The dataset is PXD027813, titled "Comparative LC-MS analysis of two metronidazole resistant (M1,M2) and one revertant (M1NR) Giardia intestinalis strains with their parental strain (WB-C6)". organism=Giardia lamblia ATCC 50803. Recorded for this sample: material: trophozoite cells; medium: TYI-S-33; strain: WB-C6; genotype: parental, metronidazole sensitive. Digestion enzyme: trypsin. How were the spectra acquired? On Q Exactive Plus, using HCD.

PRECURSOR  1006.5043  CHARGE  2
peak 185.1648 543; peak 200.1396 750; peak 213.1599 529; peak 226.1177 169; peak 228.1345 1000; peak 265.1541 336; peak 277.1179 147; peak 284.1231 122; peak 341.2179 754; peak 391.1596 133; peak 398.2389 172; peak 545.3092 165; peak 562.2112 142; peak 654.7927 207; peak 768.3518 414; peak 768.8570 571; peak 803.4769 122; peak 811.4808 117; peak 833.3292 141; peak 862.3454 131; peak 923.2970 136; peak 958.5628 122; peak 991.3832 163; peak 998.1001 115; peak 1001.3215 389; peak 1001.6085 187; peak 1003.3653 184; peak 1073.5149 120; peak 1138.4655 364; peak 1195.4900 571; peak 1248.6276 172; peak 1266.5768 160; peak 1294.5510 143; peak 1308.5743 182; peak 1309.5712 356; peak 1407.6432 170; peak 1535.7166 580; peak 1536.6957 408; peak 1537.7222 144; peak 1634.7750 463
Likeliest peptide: NLLGFEKPADYDDGVLVF
Probability: 90%
Other candidates: none in contention
Modifications: none
Error: +0.1 ppm
Intensity explained: 58%
Bonds covered: 8 of 17
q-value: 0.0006
From protein: phosphoglycerate mutase (2,3-diphosphoglycerate-independent) (GL50803_008822, A8BJ46)
Residues: 572-589
Taxon: Giardia intestinalis
Cleavage: one end was not made by the enzyme
Fragment annotation:
ion	m/z
internal-VL-28	185.1648
a2	200.1396
internal-VL	213.1599
b2	228.1345
y2	265.1541
internal-FE	277.1179
internal-PAD	284.1231
b3	341.2179
b4	398.2389
b5	545.3092
internal-PADYD	562.2112
b14(2+)	768.3518
b14(2+) iso1	768.8570
b11	1248.6276
b14	1535.7166
b15	1634.7750